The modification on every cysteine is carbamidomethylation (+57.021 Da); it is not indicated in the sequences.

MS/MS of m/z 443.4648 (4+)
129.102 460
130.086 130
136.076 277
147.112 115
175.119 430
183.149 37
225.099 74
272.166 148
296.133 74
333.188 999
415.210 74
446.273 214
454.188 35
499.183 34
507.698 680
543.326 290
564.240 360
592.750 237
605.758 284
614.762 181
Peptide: CGDHCRVELTPITGR
Confidence: fairly confident
Not ruled out: none
Mods: only the fixed ones
Calculated monoisotopic mass: 1769.8301 Da
Intensity explained: 71%
Bonds covered: 6 of 14
Protein: Pseudouridine synthase (rluA, A0A140FW29)
Protein's organism: Pseudomonas putida
Neutral mass: 1769.830 Da
Order not shown by the fragments: C1-E8, T13-G14
Fragment annotation:
y3	333.188
b8²⁺	507.698
y1	175.119
b9²⁺	564.240
y5	543.326
b10-H2O²⁺	605.758
y4	446.273
b10²⁺	614.762
y5²⁺	272.166
b8-NH3²⁺	499.183

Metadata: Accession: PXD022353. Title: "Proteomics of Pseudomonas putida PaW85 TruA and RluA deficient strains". The biological source of the sample is Pseudomonas putida KT2440. Enzyme used for proteolysis: trypsin. Tandem mass spectra were obtained on LTQ Orbitrap XL.